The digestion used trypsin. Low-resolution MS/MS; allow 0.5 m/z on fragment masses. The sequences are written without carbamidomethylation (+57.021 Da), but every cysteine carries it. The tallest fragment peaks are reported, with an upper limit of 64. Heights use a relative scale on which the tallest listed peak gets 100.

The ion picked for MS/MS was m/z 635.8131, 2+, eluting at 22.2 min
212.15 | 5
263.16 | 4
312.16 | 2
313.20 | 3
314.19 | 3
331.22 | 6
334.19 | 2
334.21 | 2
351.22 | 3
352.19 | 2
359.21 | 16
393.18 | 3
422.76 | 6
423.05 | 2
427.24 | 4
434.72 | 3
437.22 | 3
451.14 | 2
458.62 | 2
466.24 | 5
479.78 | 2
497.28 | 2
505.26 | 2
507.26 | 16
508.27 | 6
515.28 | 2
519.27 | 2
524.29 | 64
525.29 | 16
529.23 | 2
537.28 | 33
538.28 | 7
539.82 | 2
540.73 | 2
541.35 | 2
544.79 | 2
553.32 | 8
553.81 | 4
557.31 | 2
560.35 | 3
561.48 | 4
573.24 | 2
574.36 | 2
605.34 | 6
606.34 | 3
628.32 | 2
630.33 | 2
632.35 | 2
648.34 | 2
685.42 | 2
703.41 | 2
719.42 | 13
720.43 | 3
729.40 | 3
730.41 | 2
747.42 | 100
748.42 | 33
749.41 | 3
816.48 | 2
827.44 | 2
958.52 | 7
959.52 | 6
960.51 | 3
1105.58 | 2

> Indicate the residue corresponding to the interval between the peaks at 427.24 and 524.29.
Subtraction gives 97.05, which matches the residue mass of proline (P) (97.05).

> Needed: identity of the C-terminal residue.
F = phenylalanine.

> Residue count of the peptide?
Residue count: 11.

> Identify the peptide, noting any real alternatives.
HNVDAPIPNFF
Match confidence: near certain, 99%

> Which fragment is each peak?
y2 313.20 | b3-NH3 334.19 | b3 351.22 | y3 427.24 | b4 466.24 | y4-NH3 507.26 | y4-NH3 iso1 508.27 | b5-H2O 519.27 | y4 524.29 | y4 iso1 525.29 | b5 537.28 | b5 iso1 538.28 | a7 719.42 | b7-H2O 729.40 | b7 747.42 | b7 iso1 748.42 | b9 958.52 | b10 1105.58

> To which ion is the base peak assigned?
Identity of m/z 747.42: b7 - the first 7 residues (HNVDAPI), charge 1+.

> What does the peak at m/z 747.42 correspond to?
The ion observed at m/z 747.42 is b7. It represents the first 7 residues (HNVDAPI), charge 1+.